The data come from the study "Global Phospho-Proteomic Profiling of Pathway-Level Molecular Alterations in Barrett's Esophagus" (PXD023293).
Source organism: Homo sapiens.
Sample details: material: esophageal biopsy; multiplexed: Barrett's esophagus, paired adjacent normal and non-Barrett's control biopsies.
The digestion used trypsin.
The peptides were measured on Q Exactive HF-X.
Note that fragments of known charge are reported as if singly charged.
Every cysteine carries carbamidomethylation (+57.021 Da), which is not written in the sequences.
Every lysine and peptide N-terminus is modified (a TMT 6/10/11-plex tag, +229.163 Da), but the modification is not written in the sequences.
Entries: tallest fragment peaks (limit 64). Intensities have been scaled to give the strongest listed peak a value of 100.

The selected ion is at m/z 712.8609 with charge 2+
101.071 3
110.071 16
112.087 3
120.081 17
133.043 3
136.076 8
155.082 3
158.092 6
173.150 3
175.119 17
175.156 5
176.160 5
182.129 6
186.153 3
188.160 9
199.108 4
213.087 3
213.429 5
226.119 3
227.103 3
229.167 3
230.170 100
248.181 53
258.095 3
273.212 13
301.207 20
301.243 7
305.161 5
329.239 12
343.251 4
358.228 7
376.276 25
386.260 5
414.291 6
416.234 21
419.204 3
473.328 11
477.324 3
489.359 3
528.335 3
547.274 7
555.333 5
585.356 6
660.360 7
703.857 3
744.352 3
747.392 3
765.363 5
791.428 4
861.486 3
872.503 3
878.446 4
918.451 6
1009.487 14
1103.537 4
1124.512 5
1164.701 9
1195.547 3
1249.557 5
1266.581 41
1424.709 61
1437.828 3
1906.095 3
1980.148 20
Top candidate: ADMLSGNAGGFR 0.99
Mods: only the fixed ones
Chemical formula: C57[13C]4H98N17[15N]O19S
Calculated mass: 1423.7081 Da
Precursor mass error: -0.6 ppm
Matched intensity: 49%
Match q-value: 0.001
From protein: Plectin (PLEC, Q15149)
Position in protein: 4370-4381
Protein's organism: Homo sapiens
Peptide ends: one end was not made by the enzyme
Residues the ladder does not order: G6-N7, A8-G10
Peak identities: 175.119 [y1 +R], 765.363 [y8], 878.446 [y9 +L], 1009.487 [y10 +M], 1124.512 [y11 +D], 301.207 [b1 +A], 416.234 [b2 +D], 547.274 [b3 +M], 660.360 [b4 +L], 747.392 [b5 +S], 918.451 [b7 +GN], 1103.537 [b10 +AGG], 158.092 [y1-NH3], 305.161 [y2-NH3], 419.204 [y4-NH3], 273.212 [a1], 703.857 [precursor-H2O^2+], 1424.709 [precursor], 112.087 [immonium R-NH3], 120.081 [immonium F], 230.170 [cleaved tag]